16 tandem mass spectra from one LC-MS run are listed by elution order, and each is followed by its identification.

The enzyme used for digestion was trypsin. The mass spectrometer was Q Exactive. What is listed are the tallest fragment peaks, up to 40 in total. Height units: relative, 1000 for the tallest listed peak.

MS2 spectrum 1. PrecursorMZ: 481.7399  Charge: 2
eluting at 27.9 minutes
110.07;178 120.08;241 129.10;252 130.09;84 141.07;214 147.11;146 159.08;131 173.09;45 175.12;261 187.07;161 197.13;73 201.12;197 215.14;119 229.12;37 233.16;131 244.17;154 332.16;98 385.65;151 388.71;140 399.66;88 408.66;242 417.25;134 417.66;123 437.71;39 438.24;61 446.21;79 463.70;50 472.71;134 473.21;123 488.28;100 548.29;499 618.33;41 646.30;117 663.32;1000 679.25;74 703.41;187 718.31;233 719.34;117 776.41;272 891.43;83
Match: ADIDMNKR
Est. probability: 99%
Close rivals: n/a
Observed mass: 961.465 Da
Order not fixed by the main ion series: N6-K7
Labelled peaks:
110.07;178 [none] 120.08;241 [none] 129.10;252 [none] 130.09;84 [none] 141.07;214 [none] 147.11;146 [none] 159.08;131 [a(2)] 173.09;45 [none] 175.12;261 [y(1)] 187.07;161 [b(2)] 197.13;73 [none] 201.12;197 [int DI-CO] 215.14;119 [none] 229.12;37 [int DI] 233.16;131 [none] 244.17;154 [none] 332.16;98 [y(5)^2+] 385.65;151 [none] 388.71;140 [y(6)^2+] 399.66;88 [none] 408.66;242 [none] 417.25;134 [y(3)] 417.66;123 [none] 437.71;39 [y(7)-NH3^2+] 438.24;61 [none] 446.21;79 [y(7)^2+] 463.70;50 [none] 472.71;134 [none] 473.21;123 [none] 488.28;100 [none] 548.29;499 [y(4)] 618.33;41 [none] 646.30;117 [y(5)-NH3] 663.32;1000 [y(5)] 679.25;74 [none] 703.41;187 [none] 718.31;233 [none] 719.34;117 [none] 776.41;272 [y(6)] 891.43;83 [y(7)]

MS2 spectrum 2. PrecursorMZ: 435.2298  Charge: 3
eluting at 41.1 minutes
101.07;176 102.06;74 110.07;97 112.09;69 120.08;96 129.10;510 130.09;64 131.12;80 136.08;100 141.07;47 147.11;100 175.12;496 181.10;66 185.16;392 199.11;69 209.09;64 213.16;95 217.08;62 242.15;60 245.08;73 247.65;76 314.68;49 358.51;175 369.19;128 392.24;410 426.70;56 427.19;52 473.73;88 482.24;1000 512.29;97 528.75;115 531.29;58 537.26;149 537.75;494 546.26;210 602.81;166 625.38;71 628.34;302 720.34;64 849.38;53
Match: VLQPENEYRR
Est. probability: 99%
Close rivals: n/a
Observed mass: 1302.668 Da
Order not fixed by the main ion series: P4-E5, N6-E7, Y8-R9
Labelled peaks:
101.07;176 [Imm-Q] 102.06;74 [Imm-E] 110.07;97 [none] 112.09;69 [Imm-R-NH3] 120.08;96 [none] 129.10;510 [none] 130.09;64 [none] 131.12;80 [none] 136.08;100 [Imm-Y] 141.07;47 [none] 147.11;100 [none] 175.12;496 [y(1)] 181.10;66 [none] 185.16;392 [a(2)] 199.11;69 [none] 209.09;64 [none] 213.16;95 [b(2)] 217.08;62 [none] 242.15;60 [int LQ] 245.08;73 [none] 247.65;76 [y(3)^2+] 314.68;49 [none] 358.51;175 [none] 369.19;128 [y(5)^2+] 392.24;410 [none] 426.70;56 [none] 427.19;52 [none] 473.73;88 [y(7)-NH3^2+] 482.24;1000 [y(7)^2+] 512.29;97 [none] 528.75;115 [none] 531.29;58 [none] 537.26;149 [y(8)-H2O^2+] 537.75;494 [y(8)-NH3^2+] 546.26;210 [y(8)^2+] 602.81;166 [y(9)^2+] 625.38;71 [none] 628.34;302 [none] 720.34;64 [y(5)-NH3] 849.38;53 [y(6)-NH3]

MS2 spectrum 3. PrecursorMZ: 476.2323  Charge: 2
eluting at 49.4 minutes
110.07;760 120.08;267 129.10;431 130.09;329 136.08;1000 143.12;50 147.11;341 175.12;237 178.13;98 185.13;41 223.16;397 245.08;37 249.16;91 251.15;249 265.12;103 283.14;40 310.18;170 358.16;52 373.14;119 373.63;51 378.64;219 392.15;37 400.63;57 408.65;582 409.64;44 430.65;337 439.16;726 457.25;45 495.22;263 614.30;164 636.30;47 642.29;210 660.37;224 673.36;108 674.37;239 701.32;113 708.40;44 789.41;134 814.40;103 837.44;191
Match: HIEDFYK
Est. probability: 99%
Close rivals: n/a
Observed mass: 950.450 Da
Order not fixed by the main ion series: E3-D4
Labelled peaks:
110.07;760 [Imm-H] 120.08;267 [Imm-F] 129.10;431 [y(1)-H2O] 130.09;329 [y(1)-NH3] 136.08;1000 [Imm-Y] 143.12;50 [none] 147.11;341 [y(1)] 175.12;237 [none] 178.13;98 [none] 185.13;41 [none] 223.16;397 [a(2)] 245.08;37 [int ED] 249.16;91 [none] 251.15;249 [b(2)] 265.12;103 [none] 283.14;40 [none] 310.18;170 [y(2)] 358.16;52 [int IED] 373.14;119 [none] 373.63;51 [none] 378.64;219 [none] 392.15;37 [int EDF] 400.63;57 [none] 408.65;582 [none] 409.64;44 [none] 430.65;337 [none] 439.16;726 [none] 457.25;45 [y(3)] 495.22;263 [b(4)] 614.30;164 [a(5)] 636.30;47 [none] 642.29;210 [b(5)] 660.37;224 [none] 673.36;108 [none] 674.37;239 [none] 701.32;113 [y(5)] 708.40;44 [none] 789.41;134 [none] 814.40;103 [y(6)] 837.44;191 [none]

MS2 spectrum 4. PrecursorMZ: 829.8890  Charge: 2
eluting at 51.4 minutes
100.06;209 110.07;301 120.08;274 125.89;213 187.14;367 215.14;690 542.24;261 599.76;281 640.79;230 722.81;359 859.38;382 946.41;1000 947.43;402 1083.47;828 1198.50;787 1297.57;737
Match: TLFVDHSC[Carbamidomethyl]GQPNGAR
Est. probability: 90%
Close rivals: n/a
Observed mass: 1657.763 Da
Order not fixed by the main ion series: T1-L2, C8-R15
Labelled peaks:
100.06;209 [none] 110.07;301 [Imm-H] 120.08;274 [Imm-F] 125.89;213 [none] 187.14;367 [a(2)] 215.14;690 [b(2)] 542.24;261 [y(10)^2+] 599.76;281 [y(11)^2+] 640.79;230 [none] 722.81;359 [y(13)^2+] 859.38;382 [y(8)] 946.41;1000 [y(9)] 947.43;402 [none] 1083.47;828 [y(10)] 1198.50;787 [y(11)] 1297.57;737 [y(12)]

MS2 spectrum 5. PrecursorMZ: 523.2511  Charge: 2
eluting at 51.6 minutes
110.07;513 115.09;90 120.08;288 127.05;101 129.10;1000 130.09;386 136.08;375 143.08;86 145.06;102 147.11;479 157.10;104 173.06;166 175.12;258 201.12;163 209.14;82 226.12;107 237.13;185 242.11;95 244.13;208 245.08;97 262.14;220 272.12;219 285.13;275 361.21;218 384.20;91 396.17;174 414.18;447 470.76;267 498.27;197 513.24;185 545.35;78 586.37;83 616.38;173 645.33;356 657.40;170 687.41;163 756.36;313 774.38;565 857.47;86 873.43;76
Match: DGVEFHVDK
Est. probability: 99%
Close rivals: n/a
Observed mass: 1044.488 Da
Order not fixed by the main ion series: D1-G2
Labelled peaks:
110.07;513 [Imm-H] 115.09;90 [none] 120.08;288 [Imm-F] 127.05;101 [none] 129.10;1000 [y(1)-H2O] 130.09;386 [y(1)-NH3] 136.08;375 [none] 143.08;86 [none] 145.06;102 [a(2)] 147.11;479 [y(1)] 157.10;104 [int GV] 173.06;166 [b(2)] 175.12;258 [none] 201.12;163 [none] 209.14;82 [int HV-CO] 226.12;107 [none] 237.13;185 [int HV] 242.11;95 [none] 244.13;208 [a(3)] 245.08;97 [none] 262.14;220 [y(2)] 272.12;219 [b(3)] 285.13;275 [int FH] 361.21;218 [y(3)] 384.20;91 [int FHV] 396.17;174 [int EFH-H2O] 414.18;447 [int EFH] 470.76;267 [none] 498.27;197 [y(4)] 513.24;185 [int VEFH] 545.35;78 [none] 586.37;83 [none] 616.38;173 [none] 645.33;356 [y(5)] 657.40;170 [none] 687.41;163 [none] 756.36;313 [y(6)-H2O] 774.38;565 [y(6)] 857.47;86 [none] 873.43;76 [none]

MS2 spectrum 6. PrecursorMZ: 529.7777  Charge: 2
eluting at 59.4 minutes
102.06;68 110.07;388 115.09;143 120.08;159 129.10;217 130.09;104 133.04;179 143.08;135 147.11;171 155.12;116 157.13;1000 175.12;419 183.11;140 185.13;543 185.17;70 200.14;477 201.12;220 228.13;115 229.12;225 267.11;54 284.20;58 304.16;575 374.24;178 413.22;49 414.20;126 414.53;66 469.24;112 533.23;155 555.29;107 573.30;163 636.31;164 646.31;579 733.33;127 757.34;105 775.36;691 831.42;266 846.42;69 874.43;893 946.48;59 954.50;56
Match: AIVELNDER
Est. probability: 99%
Close rivals: n/a
Observed mass: 1057.541 Da
Order not fixed by the main ion series: A1-I2, N6-D7
Labelled peaks:
102.06;68 [Imm-E] 110.07;388 [none] 115.09;143 [none] 120.08;159 [none] 129.10;217 [none] 130.09;104 [none] 133.04;179 [none] 143.08;135 [none] 147.11;171 [none] 155.12;116 [none] 157.13;1000 [a(2)] 175.12;419 [y(1)] 183.11;140 [none] 185.13;543 [b(2)] 185.17;70 [none] 200.14;477 [int LN-CO] 201.12;220 [int VE-CO] 228.13;115 [int LN] 229.12;225 [int VE] 267.11;54 [none] 284.20;58 [b(3)] 304.16;575 [y(2)] 374.24;178 [none] 413.22;49 [none] 414.20;126 [none] 414.53;66 [none] 469.24;112 [none] 533.23;155 [y(4)] 555.29;107 [none] 573.30;163 [none] 636.31;164 [none] 646.31;579 [y(5)] 733.33;127 [none] 757.34;105 [y(6)-H2O] 775.36;691 [y(6)] 831.42;266 [none] 846.42;69 [none] 874.43;893 [y(7)] 946.48;59 [none] 954.50;56 [none]

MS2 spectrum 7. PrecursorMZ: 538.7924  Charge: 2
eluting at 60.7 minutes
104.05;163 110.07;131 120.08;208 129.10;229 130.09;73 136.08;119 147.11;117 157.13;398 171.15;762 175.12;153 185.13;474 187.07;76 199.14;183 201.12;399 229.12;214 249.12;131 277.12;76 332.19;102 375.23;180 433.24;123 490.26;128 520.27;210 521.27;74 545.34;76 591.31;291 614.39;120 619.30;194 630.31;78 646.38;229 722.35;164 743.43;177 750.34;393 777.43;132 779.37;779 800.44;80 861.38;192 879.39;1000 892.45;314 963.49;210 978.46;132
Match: IALGMASTGGAK
Est. probability: 99%
Close rivals: n/a
Observed mass: 1075.570 Da
Order not fixed by the main ion series: G9-A11
Labelled peaks:
104.05;163 [Imm-M] 110.07;131 [none] 120.08;208 [none] 129.10;229 [y(1)-H2O] 130.09;73 [y(1)-NH3] 136.08;119 [none] 147.11;117 [y(1)] 157.13;398 [a(2)] 171.15;762 [none] 175.12;153 [none] 185.13;474 [b(2)] 187.07;76 [none] 199.14;183 [none] 201.12;399 [y(2)-NH3] 229.12;214 [none] 249.12;131 [none] 277.12;76 [none] 332.19;102 [y(4)] 375.23;180 [none] 433.24;123 [y(5)] 490.26;128 [none] 520.27;210 [y(6)] 521.27;74 [none] 545.34;76 [none] 591.31;291 [y(7)] 614.39;120 [none] 619.30;194 [none] 630.31;78 [none] 646.38;229 [none] 722.35;164 [y(8)] 743.43;177 [none] 750.34;393 [none] 777.43;132 [none] 779.37;779 [y(9)] 800.44;80 [none] 861.38;192 [none] 879.39;1000 [none] 892.45;314 [y(10)] 963.49;210 [y(11)] 978.46;132 [none]

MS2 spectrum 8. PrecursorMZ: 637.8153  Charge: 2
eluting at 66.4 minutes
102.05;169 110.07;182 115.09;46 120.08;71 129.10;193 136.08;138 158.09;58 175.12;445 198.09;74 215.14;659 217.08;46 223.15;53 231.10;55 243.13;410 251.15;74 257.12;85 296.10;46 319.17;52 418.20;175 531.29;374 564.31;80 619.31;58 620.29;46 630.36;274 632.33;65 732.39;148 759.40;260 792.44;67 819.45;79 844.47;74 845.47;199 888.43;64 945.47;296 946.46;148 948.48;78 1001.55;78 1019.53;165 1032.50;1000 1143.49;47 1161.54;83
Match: LESGEEVLQDR
Est. probability: 99%
Close rivals: n/a
Observed mass: 1273.616 Da
Order not fixed by the main ion series: Q9-D10
Labelled peaks:
102.05;169 [Imm-E] 110.07;182 [none] 115.09;46 [none] 120.08;71 [none] 129.10;193 [none] 136.08;138 [none] 158.09;58 [y(1)-NH3] 175.12;445 [y(1)] 198.09;74 [none] 215.14;659 [a(2)] 217.08;46 [int ES] 223.15;53 [none] 231.10;55 [none] 243.13;410 [b(2)] 251.15;74 [none] 257.12;85 [none] 296.10;46 [none] 319.17;52 [none] 418.20;175 [y(3)] 531.29;374 [y(4)] 564.31;80 [none] 619.31;58 [none] 620.29;46 [none] 630.36;274 [y(5)] 632.33;65 [none] 732.39;148 [none] 759.40;260 [y(6)] 792.44;67 [none] 819.45;79 [none] 844.47;74 [none] 845.47;199 [none] 888.43;64 [y(7)] 945.47;296 [y(8)] 946.46;148 [none] 948.48;78 [none] 1001.55;78 [none] 1019.53;165 [none] 1032.50;1000 [y(9)] 1143.49;47 [none] 1161.54;83 [y(10)]

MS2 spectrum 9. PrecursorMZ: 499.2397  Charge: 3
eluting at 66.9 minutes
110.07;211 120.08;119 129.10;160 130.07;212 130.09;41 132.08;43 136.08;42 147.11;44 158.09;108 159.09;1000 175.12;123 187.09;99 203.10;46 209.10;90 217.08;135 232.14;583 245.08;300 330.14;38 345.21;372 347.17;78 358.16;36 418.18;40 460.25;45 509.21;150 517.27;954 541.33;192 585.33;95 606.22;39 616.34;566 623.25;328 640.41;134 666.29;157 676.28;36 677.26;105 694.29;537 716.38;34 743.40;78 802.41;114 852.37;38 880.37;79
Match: HANGENAWVGIDGR
Est. probability: 99%
Close rivals: n/a
Observed mass: 1494.697 Da
Order not fixed by the main ion series: H1-A2, N3-E5
Labelled peaks:
110.07;211 [Imm-H] 120.08;119 [none] 129.10;160 [none] 130.07;212 [none] 130.09;41 [none] 132.08;43 [none] 136.08;42 [none] 147.11;44 [none] 158.09;108 [y(1)-NH3] 159.09;1000 [Imm-W] 175.12;123 [y(1)] 187.09;99 [none] 203.10;46 [none] 209.10;90 [b(2)] 217.08;135 [none] 232.14;583 [y(2)] 245.08;300 [none] 330.14;38 [y(3)-NH3] 345.21;372 [none] 347.17;78 [y(3)] 358.16;36 [none] 418.18;40 [none] 460.25;45 [y(4)] 509.21;150 [b(5)] 517.27;954 [y(5)] 541.33;192 [none] 585.33;95 [none] 606.22;39 [b(6)-NH3] 616.34;566 [y(6)] 623.25;328 [b(6)] 640.41;134 [none] 666.29;157 [a(7)] 676.28;36 [b(7)-H2O] 677.26;105 [b(7)-NH3] 694.29;537 [b(7)] 716.38;34 [none] 743.40;78 [none] 802.41;114 [y(7)] 852.37;38 [a(8)] 880.37;79 [b(8)]

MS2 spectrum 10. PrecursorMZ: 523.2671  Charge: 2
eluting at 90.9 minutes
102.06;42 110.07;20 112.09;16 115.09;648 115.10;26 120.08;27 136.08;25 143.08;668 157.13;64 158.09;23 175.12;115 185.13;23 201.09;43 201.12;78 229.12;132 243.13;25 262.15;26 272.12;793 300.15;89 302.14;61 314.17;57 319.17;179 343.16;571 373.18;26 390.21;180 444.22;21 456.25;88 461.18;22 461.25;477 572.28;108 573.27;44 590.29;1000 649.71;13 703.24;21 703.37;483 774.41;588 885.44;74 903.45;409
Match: [Acetyl]-TQALEQTGR
Est. probability: 99%
Close rivals: n/a
Observed mass: 1044.520 Da
Order not fixed by the main ion series: T1-Q2, Q6-G8
Labelled peaks:
102.06;42 [Imm-E] 110.07;20 [none] 112.09;16 [Imm-R-NH3] 115.09;648 [none] 115.10;26 [none] 120.08;27 [none] 136.08;25 [none] 143.08;668 [none] 157.13;64 [int AL-CO] 158.09;23 [y(1)-NH3] 175.12;115 [y(1)] 185.13;23 [int AL] 201.09;43 [none] 201.12;78 [none] 229.12;132 [none] 243.13;25 [int LE] 262.15;26 [none] 272.12;793 [b(2)] 300.15;89 [none] 302.14;61 [none] 314.17;57 [int ALE] 319.17;179 [none] 343.16;571 [b(3)] 373.18;26 [none] 390.21;180 [none] 444.22;21 [y(4)-NH3] 456.25;88 [b(4)] 461.18;22 [none] 461.25;477 [y(4)] 572.28;108 [y(5)-H2O] 573.27;44 [none] 590.29;1000 [y(5)] 649.71;13 [none] 703.24;21 [none] 703.37;483 [y(6)] 774.41;588 [y(7)] 885.44;74 [y(8)-NH3] 903.45;409 [none]

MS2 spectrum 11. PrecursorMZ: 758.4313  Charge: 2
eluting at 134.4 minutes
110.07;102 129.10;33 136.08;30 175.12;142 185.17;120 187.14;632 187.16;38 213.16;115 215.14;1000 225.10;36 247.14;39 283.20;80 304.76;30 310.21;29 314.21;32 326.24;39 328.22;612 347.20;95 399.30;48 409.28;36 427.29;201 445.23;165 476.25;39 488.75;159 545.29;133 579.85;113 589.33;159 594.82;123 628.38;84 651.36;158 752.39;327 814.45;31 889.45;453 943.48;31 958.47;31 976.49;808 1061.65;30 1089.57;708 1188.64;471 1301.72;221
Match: TLIVLSHYLETAR
Est. probability: 99%
Close rivals: n/a
Observed mass: 1514.848 Da
Order not fixed by the main ion series: T1-L2, T11-A12
Labelled peaks:
110.07;102 [Imm-H] 129.10;33 [none] 136.08;30 [Imm-Y] 175.12;142 [y(1)] 185.17;120 [int IV-CO] 187.14;632 [a(2)] 187.16;38 [none] 213.16;115 [int IV] 215.14;1000 [b(2)] 225.10;36 [int SH] 247.14;39 [none] 283.20;80 [none] 304.76;30 [none] 310.21;29 [b(3)-H2O] 314.21;32 [none] 326.24;39 [int LIV] 328.22;612 [b(3)] 347.20;95 [y(3)] 399.30;48 [a(4)] 409.28;36 [b(4)-H2O] 427.29;201 [b(4)] 445.23;165 [y(7)^2+] 476.25;39 [y(4)] 488.75;159 [y(8)^2+] 545.29;133 [y(9)^2+] 579.85;113 [none] 589.33;159 [y(5)] 594.82;123 [y(10)^2+] 628.38;84 [none] 651.36;158 [y(11)^2+] 752.39;327 [y(6)] 814.45;31 [none] 889.45;453 [y(7)] 943.48;31 [none] 958.47;31 [y(8)-H2O] 976.49;808 [y(8)] 1061.65;30 [none] 1089.57;708 [y(9)] 1188.64;471 [y(10)] 1301.72;221 [y(11)]

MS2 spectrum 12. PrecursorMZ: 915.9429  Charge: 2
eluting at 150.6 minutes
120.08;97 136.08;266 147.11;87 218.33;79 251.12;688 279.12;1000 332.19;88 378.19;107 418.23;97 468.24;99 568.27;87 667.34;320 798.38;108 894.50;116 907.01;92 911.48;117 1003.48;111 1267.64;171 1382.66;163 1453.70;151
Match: MFVADGGELLMAQSYAK
Est. probability: 99%
Close rivals: n/a
Observed mass: 1829.871 Da
Order not fixed by the main ion series: M1-F2, G6-L9, A12-Q13, S14-A16
Labelled peaks:
120.08;97 [Imm-F] 136.08;266 [Imm-Y] 147.11;87 [y(1)] 218.33;79 [none] 251.12;688 [a(2)] 279.12;1000 [b(2)] 332.19;88 [none] 378.19;107 [b(3)] 418.23;97 [none] 468.24;99 [y(4)] 568.27;87 [none] 667.34;320 [y(6)] 798.38;108 [y(7)] 894.50;116 [none] 907.01;92 [none] 911.48;117 [y(8)] 1003.48;111 [none] 1267.64;171 [y(12)] 1382.66;163 [y(13)] 1453.70;151 [y(14)]

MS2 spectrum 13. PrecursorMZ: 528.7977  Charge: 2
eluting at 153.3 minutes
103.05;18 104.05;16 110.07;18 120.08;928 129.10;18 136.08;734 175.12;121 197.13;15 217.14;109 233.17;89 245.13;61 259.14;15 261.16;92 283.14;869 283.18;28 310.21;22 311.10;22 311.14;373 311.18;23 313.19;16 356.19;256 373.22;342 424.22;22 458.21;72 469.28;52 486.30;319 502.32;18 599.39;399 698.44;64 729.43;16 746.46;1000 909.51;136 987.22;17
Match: FYFLLPTR
Est. probability: 99%
Close rivals: n/a
Observed mass: 1055.581 Da
Order not fixed by the main ion series: P6-T7
Labelled peaks:
103.05;18 [none] 104.05;16 [none] 110.07;18 [none] 120.08;928 [Imm-F] 129.10;18 [none] 136.08;734 [Imm-Y] 175.12;121 [y(1)] 197.13;15 [none] 217.14;109 [none] 233.17;89 [int FL-CO] 245.13;61 [none] 259.14;15 [y(2)-NH3] 261.16;92 [int FL] 283.14;869 [a(2)] 283.18;28 [none] 310.21;22 [none] 311.10;22 [none] 311.14;373 [b(2)] 311.18;23 [none] 313.19;16 [none] 356.19;256 [y(3)-NH3] 373.22;342 [y(3)] 424.22;22 [int YFL] 458.21;72 [b(3)] 469.28;52 [y(4)-NH3] 486.30;319 [y(4)] 502.32;18 [none] 599.39;399 [y(5)] 698.44;64 [none] 729.43;16 [y(6)-NH3] 746.46;1000 [y(6)] 909.51;136 [y(7)] 987.22;17 [none]

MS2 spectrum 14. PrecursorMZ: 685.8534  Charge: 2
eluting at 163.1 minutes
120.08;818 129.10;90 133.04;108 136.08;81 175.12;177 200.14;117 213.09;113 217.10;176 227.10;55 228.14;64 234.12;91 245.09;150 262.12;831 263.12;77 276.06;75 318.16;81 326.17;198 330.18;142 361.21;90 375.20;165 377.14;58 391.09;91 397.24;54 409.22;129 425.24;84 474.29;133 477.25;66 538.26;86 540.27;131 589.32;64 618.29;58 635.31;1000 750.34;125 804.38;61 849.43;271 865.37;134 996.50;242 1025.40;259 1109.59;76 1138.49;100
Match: FNIFYPDLVDK
Est. probability: 99%
Close rivals: n/a
Observed mass: 1369.692 Da
Order not fixed by the main ion series: F1-N2, Y5-P6, V9-K11
Labelled peaks:
120.08;818 [Imm-F] 129.10;90 [y(1)-H2O] 133.04;108 [none] 136.08;81 [Imm-Y] 175.12;177 [none] 200.14;117 [int NI-CO] 213.09;113 [int PD] 217.10;176 [none] 227.10;55 [none] 228.14;64 [int NI] 234.12;91 [a(2)] 245.09;150 [b(2)-NH3] 262.12;831 [b(2)] 263.12;77 [none] 276.06;75 [none] 318.16;81 [none] 326.17;198 [int PDL] 330.18;142 [none] 361.21;90 [y(3)] 375.20;165 [b(3)] 377.14;58 [none] 391.09;91 [none] 397.24;54 [none] 409.22;129 [none] 425.24;84 [int PDLV] 474.29;133 [y(4)] 477.25;66 [none] 538.26;86 [none] 540.27;131 [int PDLVD] 589.32;64 [y(5)] 618.29;58 [none] 635.31;1000 [none] 750.34;125 [none] 804.38;61 [none] 849.43;271 [y(7)] 865.37;134 [none] 996.50;242 [y(8)] 1025.40;259 [none] 1109.59;76 [none] 1138.49;100 [none]
Probably mixed in: AGSVFDNILIC[Carbamidomethyl]DDPEYAR (3+), giving 175.12 = y(1); 409.22 = y(3); 538.26 = y(4); 635.31 = y(5); 750.34 = y(6); 804.38 = b(8); 865.37 = y(7); 1025.40 = y(8); 1138.49 = y(9)

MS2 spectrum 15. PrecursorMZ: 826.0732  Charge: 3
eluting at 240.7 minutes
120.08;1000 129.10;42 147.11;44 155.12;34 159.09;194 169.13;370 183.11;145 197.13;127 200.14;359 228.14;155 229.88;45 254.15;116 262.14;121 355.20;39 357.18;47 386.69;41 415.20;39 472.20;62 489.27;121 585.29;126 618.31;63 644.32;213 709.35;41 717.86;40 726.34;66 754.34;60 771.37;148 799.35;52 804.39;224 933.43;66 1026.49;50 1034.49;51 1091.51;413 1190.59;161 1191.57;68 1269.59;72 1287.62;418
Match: NLEDLWLSAFPVGTEWENIDK
Est. probability: 99%
Close rivals: n/a
Observed mass: 2475.198 Da
Order not fixed by the main ion series: N1-L2, L7-A9, N18-I19
Labelled peaks:
120.08;1000 [Imm-F] 129.10;42 [y(1)-H2O] 147.11;44 [y(1)] 155.12;34 [none] 159.09;194 [Imm-W] 169.13;370 [int PV-CO] 183.11;145 [none] 197.13;127 [int PV] 200.14;359 [a(2)] 228.14;155 [b(2)] 229.88;45 [none] 254.15;116 [int PVG] 262.14;121 [y(2)] 355.20;39 [none] 357.18;47 [b(3)] 386.69;41 [none] 415.20;39 [int DLW] 472.20;62 [b(4)] 489.27;121 [y(4)] 585.29;126 [b(5)] 618.31;63 [y(5)] 644.32;213 [y(11)^2+] 709.35;41 [y(12)-NH3^2+] 717.86;40 [y(12)^2+] 726.34;66 [none] 754.34;60 [b(6)-NH3] 771.37;148 [b(6)] 799.35;52 [none] 804.39;224 [y(6)] 933.43;66 [y(7)] 1026.49;50 [none] 1034.49;51 [y(8)] 1091.51;413 [y(9)] 1190.59;161 [y(10)] 1191.57;68 [none] 1269.59;72 [b(11)-NH3] 1287.62;418 [y(11)]

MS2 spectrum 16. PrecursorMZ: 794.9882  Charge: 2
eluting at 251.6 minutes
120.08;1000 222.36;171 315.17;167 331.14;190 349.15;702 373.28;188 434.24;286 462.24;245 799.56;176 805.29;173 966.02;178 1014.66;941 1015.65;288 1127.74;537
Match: FSNIISQTLLVLLK
Est. probability: 90%
Close rivals: n/a
Observed mass: 1587.962 Da
Order not fixed by the main ion series: F1-N3, S6-Q7, T8-V11, L12-K14
Labelled peaks:
120.08;1000 [Imm-F] 222.36;171 [none] 315.17;167 [int SNI] 331.14;190 [b(3)-H2O] 349.15;702 [b(3)] 373.28;188 [y(3)] 434.24;286 [a(4)] 462.24;245 [b(4)] 799.56;176 [y(7)] 805.29;173 [none] 966.02;178 [none] 1014.66;941 [y(9)] 1015.65;288 [none] 1127.74;537 [y(10)]